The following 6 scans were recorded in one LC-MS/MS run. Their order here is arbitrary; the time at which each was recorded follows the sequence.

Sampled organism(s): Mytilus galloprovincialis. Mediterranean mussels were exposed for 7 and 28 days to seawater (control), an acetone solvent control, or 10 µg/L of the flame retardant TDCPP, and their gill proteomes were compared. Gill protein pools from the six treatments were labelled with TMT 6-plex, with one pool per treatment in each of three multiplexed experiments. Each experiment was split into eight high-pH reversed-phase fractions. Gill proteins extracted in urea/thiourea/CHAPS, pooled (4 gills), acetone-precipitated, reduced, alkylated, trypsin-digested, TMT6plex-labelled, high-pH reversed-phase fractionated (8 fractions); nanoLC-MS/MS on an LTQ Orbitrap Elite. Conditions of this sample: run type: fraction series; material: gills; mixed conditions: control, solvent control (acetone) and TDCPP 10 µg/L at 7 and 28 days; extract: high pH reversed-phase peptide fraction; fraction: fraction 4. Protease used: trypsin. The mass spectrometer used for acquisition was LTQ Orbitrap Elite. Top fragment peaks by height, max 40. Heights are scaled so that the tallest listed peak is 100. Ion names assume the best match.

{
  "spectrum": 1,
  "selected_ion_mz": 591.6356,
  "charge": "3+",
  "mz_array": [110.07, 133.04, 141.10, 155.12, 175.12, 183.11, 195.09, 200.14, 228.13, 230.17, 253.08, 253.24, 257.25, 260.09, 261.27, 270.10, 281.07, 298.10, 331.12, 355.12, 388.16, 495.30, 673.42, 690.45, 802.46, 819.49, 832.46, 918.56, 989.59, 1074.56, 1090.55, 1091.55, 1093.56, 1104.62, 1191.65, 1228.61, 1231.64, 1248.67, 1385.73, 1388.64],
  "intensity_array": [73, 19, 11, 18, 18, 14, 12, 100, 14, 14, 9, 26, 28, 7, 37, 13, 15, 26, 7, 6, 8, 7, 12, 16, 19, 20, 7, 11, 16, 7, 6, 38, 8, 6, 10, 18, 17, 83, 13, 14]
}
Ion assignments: [(175.12, "y1"), (690.45, "y4"), (819.49, "y5"), (918.56, "y6"), (989.59, "y7"), (495.30, "y7 2+"), (1104.62, "y8"), (1191.65, "y9"), (1248.67, "y10"), (1385.73, "y11"), (228.13, "b2"), (388.16, "b3"), (673.42, "y4-NH3"), (802.46, "y5-NH3"), (1231.64, "y10-NH3"), (200.14, "a2"), (195.09, "internal HG"), (260.09, "internal GSD"), (270.10, "internal C[Carbamidomethyl]H-CO"), (298.10, "internal C[Carbamidomethyl]H"), (331.12, "internal GSDA"), (355.12, "internal C[Carbamidomethyl]HG"), (110.07, "Imm-H"), (133.04, "Imm-C(cam)"), (230.17, "whole tag")]
Best match: NIC[Carbamidomethyl]HGSDAVESAK[TMT6plex]R - very high, 99%
Retention time: 31.9 min

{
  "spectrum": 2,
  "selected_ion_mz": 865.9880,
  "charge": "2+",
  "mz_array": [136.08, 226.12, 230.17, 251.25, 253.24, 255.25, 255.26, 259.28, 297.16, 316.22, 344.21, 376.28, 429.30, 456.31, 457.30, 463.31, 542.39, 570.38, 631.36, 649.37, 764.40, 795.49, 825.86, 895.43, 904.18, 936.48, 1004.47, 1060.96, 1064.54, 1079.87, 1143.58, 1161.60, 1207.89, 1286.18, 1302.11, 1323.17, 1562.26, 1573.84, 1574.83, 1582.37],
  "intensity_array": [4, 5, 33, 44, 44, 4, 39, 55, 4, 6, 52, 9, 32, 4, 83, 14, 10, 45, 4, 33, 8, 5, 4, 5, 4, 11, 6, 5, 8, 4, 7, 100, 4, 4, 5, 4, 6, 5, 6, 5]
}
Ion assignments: [(376.28, "y1"), (463.31, "y2"), (649.37, "y4"), (764.40, "y5"), (936.48, "y7"), (1064.54, "y8"), (1161.60, "y9"), (344.21, "b1"), (457.30, "b2"), (570.38, "b3"), (795.49, "b5"), (631.36, "y4-H2O"), (1143.58, "y9-H2O"), (316.22, "a1"), (429.30, "a2"), (542.39, "a3"), (226.12, "internal PQ"), (297.16, "internal PQA"), (230.17, "whole tag")]
Best match: [TMT6plex]-NLIPQATN[Deamidated]GESK[TMT6plex] - very high, 99%
Retention time: 105.4 min

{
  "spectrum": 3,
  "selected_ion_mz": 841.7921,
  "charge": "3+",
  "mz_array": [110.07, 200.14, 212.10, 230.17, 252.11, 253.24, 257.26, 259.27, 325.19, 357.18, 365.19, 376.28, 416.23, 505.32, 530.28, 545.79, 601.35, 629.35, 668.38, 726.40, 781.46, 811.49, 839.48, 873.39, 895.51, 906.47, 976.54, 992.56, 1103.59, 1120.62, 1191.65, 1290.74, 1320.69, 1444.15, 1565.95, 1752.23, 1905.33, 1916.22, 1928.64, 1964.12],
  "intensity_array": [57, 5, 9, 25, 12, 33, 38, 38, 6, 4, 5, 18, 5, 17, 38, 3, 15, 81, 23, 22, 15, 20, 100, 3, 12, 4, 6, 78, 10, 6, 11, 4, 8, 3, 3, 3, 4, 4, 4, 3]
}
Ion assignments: [(376.28, "y1"), (505.32, "y2"), (668.38, "y3"), (781.46, "y4"), (895.51, "y5"), (992.56, "y6"), (1120.62, "y7"), (1191.65, "y8"), (416.23, "b2"), (530.28, "b3"), (629.35, "b4"), (726.40, "b5"), (839.48, "b6"), (976.54, "b7"), (545.79, "b8 2+"), (1103.59, "y7-NH3"), (601.35, "a4"), (811.49, "a6"), (212.10, "internal PN"), (252.11, "internal HN"), (325.19, "internal PNL"), (357.18, "internal NLE"), (365.19, "internal IHN"), (110.07, "Imm-H"), (230.17, "whole tag")]
Best match: [TMT6plex]-AN[Deamidated]NVPIHNLEAQPNLYEK[TMT6plex] - high, 95%
Retention time: 124.0 min

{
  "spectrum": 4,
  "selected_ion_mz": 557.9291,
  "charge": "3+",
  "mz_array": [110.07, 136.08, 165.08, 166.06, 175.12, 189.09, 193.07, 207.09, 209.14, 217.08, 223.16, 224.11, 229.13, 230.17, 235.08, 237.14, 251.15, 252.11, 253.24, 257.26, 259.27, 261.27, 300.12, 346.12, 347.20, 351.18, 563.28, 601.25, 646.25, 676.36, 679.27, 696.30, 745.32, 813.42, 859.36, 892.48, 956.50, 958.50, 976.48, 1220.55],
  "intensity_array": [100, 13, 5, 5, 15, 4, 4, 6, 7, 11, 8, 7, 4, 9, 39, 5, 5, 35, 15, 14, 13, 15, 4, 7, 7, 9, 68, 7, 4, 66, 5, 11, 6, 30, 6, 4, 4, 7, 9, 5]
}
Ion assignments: [(175.12, "y1"), (347.20, "y3"), (563.28, "y5"), (676.36, "y6"), (813.42, "y7"), (976.48, "y8"), (1220.55, "y10"), (252.11, "b2"), (351.18, "b3"), (696.30, "b6"), (859.36, "b7"), (229.13, "y2-NH3"), (235.08, "b2-NH3"), (679.27, "b6-NH3"), (224.11, "a2"), (189.09, "internal TD-CO"), (209.14, "internal HV-CO"), (217.08, "internal TD"), (223.16, "internal HI-CO"), (237.14, "internal HV"), (251.15, "internal HI"), (346.12, "internal TDE"), (110.07, "Imm-H"), (136.08, "Imm-Y")]
Best match: NHVTDEYHISETAR - very high, 99%
Retention time: 39.8 min

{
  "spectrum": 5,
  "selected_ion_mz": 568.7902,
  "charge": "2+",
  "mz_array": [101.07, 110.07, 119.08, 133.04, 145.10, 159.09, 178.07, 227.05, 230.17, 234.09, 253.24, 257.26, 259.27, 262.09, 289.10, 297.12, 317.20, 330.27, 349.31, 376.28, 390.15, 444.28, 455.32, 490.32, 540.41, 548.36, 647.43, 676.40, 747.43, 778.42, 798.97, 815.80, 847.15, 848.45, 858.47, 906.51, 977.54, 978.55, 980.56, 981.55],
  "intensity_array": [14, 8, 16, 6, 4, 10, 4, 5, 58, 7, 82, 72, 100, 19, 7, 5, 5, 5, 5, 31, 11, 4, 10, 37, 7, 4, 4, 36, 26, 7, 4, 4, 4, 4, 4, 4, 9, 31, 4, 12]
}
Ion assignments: [(376.28, "y1"), (490.32, "y2"), (676.40, "y3"), (747.43, "y4"), (262.09, "b2"), (390.15, "b3"), (858.47, "y5-NH3"), (234.09, "a2"), (101.07, "Imm-Q"), (133.04, "Imm-C(cam)"), (159.09, "Imm-W"), (230.17, "whole tag")]
Best match: TC[Carbamidomethyl]QAWNK[TMT6plex] - very high, 99%
Retention time: 51.2 min

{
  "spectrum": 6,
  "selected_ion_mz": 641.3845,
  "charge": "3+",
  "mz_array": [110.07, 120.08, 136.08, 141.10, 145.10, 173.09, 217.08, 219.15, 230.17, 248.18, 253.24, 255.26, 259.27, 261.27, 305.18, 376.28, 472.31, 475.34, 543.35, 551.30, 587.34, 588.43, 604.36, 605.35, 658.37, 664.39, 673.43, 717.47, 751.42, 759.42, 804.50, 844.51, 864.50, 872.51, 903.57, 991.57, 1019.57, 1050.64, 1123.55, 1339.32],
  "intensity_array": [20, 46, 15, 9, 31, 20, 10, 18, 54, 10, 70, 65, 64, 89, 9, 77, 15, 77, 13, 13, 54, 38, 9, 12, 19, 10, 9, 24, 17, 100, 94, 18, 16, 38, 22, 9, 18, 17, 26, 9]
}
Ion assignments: [(376.28, "y1"), (475.34, "y2"), (588.43, "y3"), (717.47, "y4"), (804.50, "y5"), (903.57, "y6"), (1050.64, "y7"), (173.09, "b2"), (759.42, "b5"), (872.51, "b6"), (1019.57, "b7"), (145.10, "a2"), (844.51, "a6"), (991.57, "a7"), (217.08, "internal SE"), (472.31, "internal NK[TMT6plex]"), (543.35, "internal ANK[TMT6plex]"), (587.34, "internal NK[TMT6plex]D"), (658.37, "internal ANK[TMT6plex]D"), (120.08, "Imm-F"), (230.17, "whole tag")]
Best match: TANK[TMT6plex]DIFVSELVK[TMT6plex] - very high, 99%
Retention time: 131.3 min